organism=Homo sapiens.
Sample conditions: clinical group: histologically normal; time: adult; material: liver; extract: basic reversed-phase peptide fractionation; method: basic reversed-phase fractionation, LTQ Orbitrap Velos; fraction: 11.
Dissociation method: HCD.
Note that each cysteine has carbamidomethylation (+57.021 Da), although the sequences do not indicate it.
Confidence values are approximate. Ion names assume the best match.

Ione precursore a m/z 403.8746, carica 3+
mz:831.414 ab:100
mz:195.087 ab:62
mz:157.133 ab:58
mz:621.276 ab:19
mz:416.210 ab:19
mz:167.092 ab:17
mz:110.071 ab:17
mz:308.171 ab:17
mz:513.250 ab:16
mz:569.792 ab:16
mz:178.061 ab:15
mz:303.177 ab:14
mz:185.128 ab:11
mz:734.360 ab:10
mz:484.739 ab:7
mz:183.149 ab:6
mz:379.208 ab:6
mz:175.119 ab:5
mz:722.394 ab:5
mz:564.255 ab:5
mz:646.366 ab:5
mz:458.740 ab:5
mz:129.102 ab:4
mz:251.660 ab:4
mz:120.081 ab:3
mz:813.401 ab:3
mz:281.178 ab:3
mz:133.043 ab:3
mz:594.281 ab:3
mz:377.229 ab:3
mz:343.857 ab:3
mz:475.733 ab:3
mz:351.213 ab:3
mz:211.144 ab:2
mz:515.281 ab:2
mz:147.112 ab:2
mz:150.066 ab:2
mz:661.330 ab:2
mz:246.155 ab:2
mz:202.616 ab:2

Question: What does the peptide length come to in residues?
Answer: Its length is 12 residues.

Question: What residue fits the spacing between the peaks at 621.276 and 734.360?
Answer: Observed 113.084, residue mass 113.084, matched to leucine or isoleucine (L/I).

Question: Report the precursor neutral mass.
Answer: Subtract 1.00728 from the m/z and multiply the result by 3: 1208.602 Da.

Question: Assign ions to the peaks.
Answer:
mz,ion
175.119,y1+
246.155,y2+
303.177,y3+
202.616,y4++
564.255,y5+
621.276,y6+
734.360,y7+
831.414,y8+
416.210,y8++
484.739,y9++
513.250,y10++
569.792,y11++
185.128,b2+
379.208,b4+
646.366,b7+
813.401,y8-H2O+
475.733,y9-H2O++
157.133,a2+
351.213,a4+
167.092,internal GH-CO
183.149,internal PL-CO
195.087,internal GH
211.144,internal PL
308.171,internal LGH
110.071,imm H
133.043,imm C(cam)

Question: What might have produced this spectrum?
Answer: {"ALGHPLGCTGAR": "very strong"}

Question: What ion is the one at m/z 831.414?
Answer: Assignment for m/z 831.414: y8+, i.e. the last 8 residues (PLGCTGAR), charge 1+.

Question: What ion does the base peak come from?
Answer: m/z 831.414 is due to y8+, that is, the last 8 residues (PLGCTGAR), charge 1+.

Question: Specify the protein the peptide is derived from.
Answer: 3-ketoacyl-CoA thiolase, peroxisomal (ACAA1, P09110), residues 374 to 385.

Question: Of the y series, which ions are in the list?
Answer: y1, y2, y3, y4, y5, y6, y7, y8, y9, y10 and y11.